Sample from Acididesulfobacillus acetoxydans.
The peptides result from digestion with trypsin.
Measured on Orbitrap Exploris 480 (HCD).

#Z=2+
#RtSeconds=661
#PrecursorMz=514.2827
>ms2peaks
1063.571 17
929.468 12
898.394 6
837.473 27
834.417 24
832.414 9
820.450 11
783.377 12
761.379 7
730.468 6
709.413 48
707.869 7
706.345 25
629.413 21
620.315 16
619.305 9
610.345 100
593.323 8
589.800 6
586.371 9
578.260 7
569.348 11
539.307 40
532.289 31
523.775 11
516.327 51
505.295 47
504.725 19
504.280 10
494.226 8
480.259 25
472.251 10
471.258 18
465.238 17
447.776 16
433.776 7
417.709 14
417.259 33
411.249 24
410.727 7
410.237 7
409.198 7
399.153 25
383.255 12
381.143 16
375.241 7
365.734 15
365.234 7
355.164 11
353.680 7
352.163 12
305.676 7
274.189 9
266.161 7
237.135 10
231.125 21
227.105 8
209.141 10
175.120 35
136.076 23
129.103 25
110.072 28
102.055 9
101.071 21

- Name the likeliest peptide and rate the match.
  [-17.0265]-QADTLVNKR
Assignment confidence: 0.99
Lower-ranked matches: none found

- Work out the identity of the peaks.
  * 175.120 = y1
* 417.259 = y3
* 516.327 = y4
* 629.413 = y5
* 730.468 = y6
* 365.734 = y6 2+
* 399.153 = b4
* 381.143 = b4-H2O
* 494.226 = b5-H2O
* 101.071 = imm Q
Likely also present: KHVDPEQVAQHVR (3+, m/z 514.95): b2 266.161, y2 274.189, b3 365.234, y3 411.249, b4 480.259, y4 539.307, y5 610.345, y6 709.413, b7 834.417, y7 837.473, y9 1063.571